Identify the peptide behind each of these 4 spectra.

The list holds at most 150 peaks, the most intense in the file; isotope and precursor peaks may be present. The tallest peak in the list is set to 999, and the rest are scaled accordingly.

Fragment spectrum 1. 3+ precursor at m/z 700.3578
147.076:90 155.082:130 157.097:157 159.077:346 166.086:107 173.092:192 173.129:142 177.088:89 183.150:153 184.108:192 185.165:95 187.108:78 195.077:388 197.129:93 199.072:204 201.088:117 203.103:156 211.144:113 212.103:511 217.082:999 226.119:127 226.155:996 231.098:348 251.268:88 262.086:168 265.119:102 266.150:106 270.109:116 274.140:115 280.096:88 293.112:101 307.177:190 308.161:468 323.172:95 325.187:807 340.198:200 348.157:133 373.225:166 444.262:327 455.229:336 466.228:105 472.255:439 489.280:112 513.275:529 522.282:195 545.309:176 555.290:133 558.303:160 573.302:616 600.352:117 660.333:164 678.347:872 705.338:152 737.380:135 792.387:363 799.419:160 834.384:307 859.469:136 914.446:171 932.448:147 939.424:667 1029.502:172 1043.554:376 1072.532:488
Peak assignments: 678.347 = y6, 792.387 = y7 +N, 939.424 = y8 +M(+15.99), 212.103 = b2 +NP, 325.187 = b3 +L, 472.255 = b4 +F, 600.352 = b5 +K, 859.469 = b8 +SAT, 217.082 = y2-H2O, 660.333 = y6-H2O, 195.077 = b2-NH3, 307.177 = b3-H2O, 308.161 = b3-NH3, 455.229 = b4-NH3, 1043.554 = b10-H2O, 522.282 = b10-H2O^2, 184.108 = a2, 444.262 = a4, 155.082 = internal AT-H2O, 159.077 = internal SA, 173.092 = internal AT, 183.150 = internal PL-CO, 201.088 = internal AE, 203.103 = internal TT, 211.144 = internal PL, 226.155 = internal PK, 262.086 = internal M(+15.99)N, 274.140 = internal ATT, 340.198 = internal NPK, 348.157 = internal TVM(+15.99), 373.225 = internal PKF, 573.302 = internal PKFAE
Candidate sequences:
  NPLFKSATTTVM(+15.99)NPKFAES: 90%
Error: +5.3 ppm
Explained intensity: 68%
Bond coverage: 8 of 18
Source protein: Integrin beta-2 (Itgb2, P11835)
Species: Mus musculus
Order not fixed by the main ion series: N1-P2, S6-T8, T9-V11, P14-S19

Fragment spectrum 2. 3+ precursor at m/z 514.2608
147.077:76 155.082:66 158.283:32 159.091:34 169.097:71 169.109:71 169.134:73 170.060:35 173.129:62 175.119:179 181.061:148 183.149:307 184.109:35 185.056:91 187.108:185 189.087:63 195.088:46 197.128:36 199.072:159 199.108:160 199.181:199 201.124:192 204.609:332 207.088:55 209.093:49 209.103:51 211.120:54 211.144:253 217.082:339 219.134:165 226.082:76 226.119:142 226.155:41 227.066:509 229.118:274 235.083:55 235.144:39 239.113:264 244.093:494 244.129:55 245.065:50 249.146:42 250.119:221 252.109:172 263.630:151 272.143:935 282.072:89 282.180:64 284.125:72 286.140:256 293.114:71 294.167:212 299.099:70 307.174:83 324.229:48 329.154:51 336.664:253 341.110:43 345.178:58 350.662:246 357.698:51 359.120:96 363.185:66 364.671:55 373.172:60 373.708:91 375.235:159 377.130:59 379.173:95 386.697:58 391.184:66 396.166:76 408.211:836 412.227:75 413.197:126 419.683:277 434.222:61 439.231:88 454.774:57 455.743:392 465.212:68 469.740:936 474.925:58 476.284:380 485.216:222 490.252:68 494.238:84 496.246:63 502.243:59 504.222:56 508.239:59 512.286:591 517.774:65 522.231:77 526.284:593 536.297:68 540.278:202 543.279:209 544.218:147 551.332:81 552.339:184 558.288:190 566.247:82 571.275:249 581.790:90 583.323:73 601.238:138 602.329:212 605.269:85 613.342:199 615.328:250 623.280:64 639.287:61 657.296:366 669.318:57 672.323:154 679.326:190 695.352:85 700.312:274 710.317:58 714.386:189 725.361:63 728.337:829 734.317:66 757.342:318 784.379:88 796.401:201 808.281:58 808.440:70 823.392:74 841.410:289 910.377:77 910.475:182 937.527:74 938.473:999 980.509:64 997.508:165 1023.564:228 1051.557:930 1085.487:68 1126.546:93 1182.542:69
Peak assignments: 377.130 = y3 +DEN, 244.129 = b2 +DK, 373.172 = b3 +E, 657.296 = b5 +FH, 329.154 = b5^2, 728.337 = b6 +A, 364.671 = b6^2, 413.197 = b7^2 +P, 938.473 = b8 +L, 469.740 = b8^2, 1051.557 = b9 +I, 526.284 = b9^2, 244.093 = y2-H2O, 359.120 = y3-H2O, 796.401 = y7-NH3, 226.119 = b2-H2O, 252.109 = b4-NH3^2, 639.287 = b5-H2O, 517.774 = b9-NH3^2, 345.178 = a3, 910.475 = a8, 1023.564 = a9, 282.180 = internal APL, 324.229 = internal PLI, 485.216 = internal EFHA, 552.339 = internal PLIID
Candidate sequences:
  DKEFHAPLIIDEN: 90%
Error: +2.4 ppm
Explained intensity: 30%
Bond coverage: 8 of 12
Source protein: UDP-N-acetylhexosamine pyrophosphorylase (Uap1, Q91YN5)
Species: Mus musculus
Order not fixed by the main ion series: D1-K2, F4-H5, D11-N13

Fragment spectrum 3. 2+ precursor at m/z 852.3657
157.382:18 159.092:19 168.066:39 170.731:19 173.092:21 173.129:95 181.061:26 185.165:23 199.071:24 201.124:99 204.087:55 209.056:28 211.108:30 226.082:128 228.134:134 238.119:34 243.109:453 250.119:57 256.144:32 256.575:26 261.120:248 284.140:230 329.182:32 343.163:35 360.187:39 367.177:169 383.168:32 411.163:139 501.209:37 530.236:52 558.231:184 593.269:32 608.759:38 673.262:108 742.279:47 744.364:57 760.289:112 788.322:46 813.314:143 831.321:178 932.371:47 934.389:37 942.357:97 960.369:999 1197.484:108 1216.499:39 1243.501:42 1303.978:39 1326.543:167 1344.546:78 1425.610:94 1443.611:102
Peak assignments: 261.120 = y2 +QN, 360.187 = y3 +V, 744.364 = y6 +PWT, 411.163 = b4, 558.231 = b5 +F, 673.262 = b6 +D, 760.289 = b7 +S, 831.321 = b8 +A, 960.369 = b9 +E, 1243.501 = b11 +PW, 1344.546 = b12 +T, 1443.611 = b13 +V, 243.109 = y2-H2O, 343.163 = y3-NH3, 742.279 = b7-H2O, 813.314 = b8-H2O, 942.357 = b9-H2O, 1326.543 = b12-H2O, 1425.610 = b13-H2O, 383.168 = a4, 530.236 = a5, 932.371 = a9, 173.129 = internal TV-CO, 201.124 = internal TV, 228.134 = internal VQ, 256.144 = internal PW-CO, 284.140 = internal PW, 329.182 = internal TVQ, 501.209 = internal DTHF, 159.092 = imm. W
Candidate sequences:
  GDTHFDSAEPWTVQN: 99%
Error: -3.2 ppm
Explained intensity: 80%
Bond coverage: 9 of 14
Source protein: Matrix metalloproteinase-14 (Mmp14, P53690)
Species: Mus musculus
Order not fixed by the main ion series: G1-H4, P10-W11, Q14-N15

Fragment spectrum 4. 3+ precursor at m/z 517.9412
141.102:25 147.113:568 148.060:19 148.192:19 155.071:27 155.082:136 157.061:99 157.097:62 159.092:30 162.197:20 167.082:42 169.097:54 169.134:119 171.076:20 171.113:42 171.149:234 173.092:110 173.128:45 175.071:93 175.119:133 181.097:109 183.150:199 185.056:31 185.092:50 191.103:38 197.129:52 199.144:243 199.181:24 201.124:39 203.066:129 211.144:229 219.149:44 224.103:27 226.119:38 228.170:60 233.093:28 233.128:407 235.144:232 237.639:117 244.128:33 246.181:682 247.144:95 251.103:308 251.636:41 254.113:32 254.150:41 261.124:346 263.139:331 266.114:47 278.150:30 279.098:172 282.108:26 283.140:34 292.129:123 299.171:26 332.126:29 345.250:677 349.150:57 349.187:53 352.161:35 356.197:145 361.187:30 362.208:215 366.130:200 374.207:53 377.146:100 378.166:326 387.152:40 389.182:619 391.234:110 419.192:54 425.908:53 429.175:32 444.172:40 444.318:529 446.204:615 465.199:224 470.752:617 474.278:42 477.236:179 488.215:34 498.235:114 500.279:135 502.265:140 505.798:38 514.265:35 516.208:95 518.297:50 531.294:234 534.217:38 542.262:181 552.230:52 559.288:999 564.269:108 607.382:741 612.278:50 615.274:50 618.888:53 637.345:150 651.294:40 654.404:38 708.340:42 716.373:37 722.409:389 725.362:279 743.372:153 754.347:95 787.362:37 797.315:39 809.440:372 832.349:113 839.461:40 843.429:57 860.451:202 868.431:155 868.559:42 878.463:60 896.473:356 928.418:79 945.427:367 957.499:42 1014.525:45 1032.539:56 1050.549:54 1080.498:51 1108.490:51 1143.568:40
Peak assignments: 147.113 = y1 +K, 246.181 = y2 +V, 345.250 = y3 +V, 173.128 = y3^2, 444.318 = y4 +V, 607.382 = y5 +Y, 722.409 = y6 +D, 809.440 = y7 +S, 896.473 = y8 +S, 1050.549 = y10 +GP, 211.144 = b2 +IP, 374.207 = b3 +Y, 502.265 = b4 +Q, 559.288 = b5 +G, 743.372 = b7 +PS, 945.427 = b9 +SD, 1108.490 = b10 +Y, 228.170 = y2-H2O, 878.463 = y8-H2O, 1032.539 = y10-H2O, 356.197 = b3-H2O, 542.262 = b5-NH3, 725.362 = b7-H2O, 183.150 = a2, 531.294 = a5, 1080.498 = a10, 155.082 = internal GP, 157.061 = internal SS-H2O, 157.097 = internal PS-CO, 167.082 = internal PS-H2O, 171.149 = internal VV-CO, 175.071 = internal SS, 185.056 = internal SD-H2O, 185.092 = internal PS, 199.144 = internal VV, 203.066 = internal SD, 233.128 = internal PY-CO, 235.144 = internal YV-CO, 251.103 = internal DY-CO, 261.124 = internal PY, 263.139 = internal YV, 279.098 = internal DY, 283.140 = internal QGP, 292.129 = internal YQ, 349.150 = internal YQG, 362.208 = internal YVV, 366.130 = internal SDY, 378.166 = internal DYV, 387.152 = internal PSSD, 389.182 = internal PYQ, 446.204 = internal PYQG, 465.199 = internal SDYV, 477.236 = internal DYVV
Candidate sequences:
  IPYQGPSSDYVVVK: 98%
Error: +2.4 ppm
Explained intensity: 73%
Bond coverage: 12 of 13
Source protein: Sortilin-related receptor (Sorl1, O88307)
Species: Mus musculus
Order not fixed by the main ion series: I1-P2

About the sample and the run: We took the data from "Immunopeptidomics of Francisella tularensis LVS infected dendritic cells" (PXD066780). Protease treatment was omitted before the peptides were measured. The experiment used Q Exactive as its mass spectrometer.